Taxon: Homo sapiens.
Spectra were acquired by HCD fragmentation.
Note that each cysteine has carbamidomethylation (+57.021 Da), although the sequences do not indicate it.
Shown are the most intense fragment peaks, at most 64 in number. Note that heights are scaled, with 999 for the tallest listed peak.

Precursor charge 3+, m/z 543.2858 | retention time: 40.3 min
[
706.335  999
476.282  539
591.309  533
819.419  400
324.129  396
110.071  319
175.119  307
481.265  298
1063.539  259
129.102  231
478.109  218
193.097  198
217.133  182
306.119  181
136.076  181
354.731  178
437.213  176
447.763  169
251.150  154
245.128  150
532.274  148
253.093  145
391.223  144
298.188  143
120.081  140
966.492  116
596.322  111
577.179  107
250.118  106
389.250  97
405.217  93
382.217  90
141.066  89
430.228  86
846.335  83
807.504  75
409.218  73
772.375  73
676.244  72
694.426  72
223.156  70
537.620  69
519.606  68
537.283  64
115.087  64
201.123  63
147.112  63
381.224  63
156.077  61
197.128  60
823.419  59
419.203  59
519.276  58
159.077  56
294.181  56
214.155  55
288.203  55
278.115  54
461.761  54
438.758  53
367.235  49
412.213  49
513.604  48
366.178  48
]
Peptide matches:
1. ADHLKPFLDDSTLR (99%)
Mods: none
Calculated mass: 1626.8366 Da
Error: -0.6 ppm
Backbone bonds with an ion: 13 of 13
Source protein: U4/U6 small nuclear ribonucleoprotein Prp3 (PRPF3, O43395)
Taxon: Homo sapiens
Residues whose order the peaks leave open: none
Annotation:
706.335	y6
476.282	y4
591.309	y5
819.419	y7
324.129	b3
110.071	immonium H
175.119	y1
481.265	y12+++
1063.539	y9
217.133	PF-CO internal
306.119	b3-H2O
437.213	b4
251.150	HL internal
245.128	PF internal
532.274	y9++
253.093	DH internal
120.081	immonium F
966.492	y8
596.322	y10++
389.250	y3
405.217	b7++
409.218	a4
223.156	HL-CO internal
537.620	prec-H2O+++ M+1
519.606	y13+++
537.283	prec-H2O+++
419.203	b4-H2O
519.276	b9++
159.077	a2
288.203	y2
461.761	b8++
366.178	DHL internal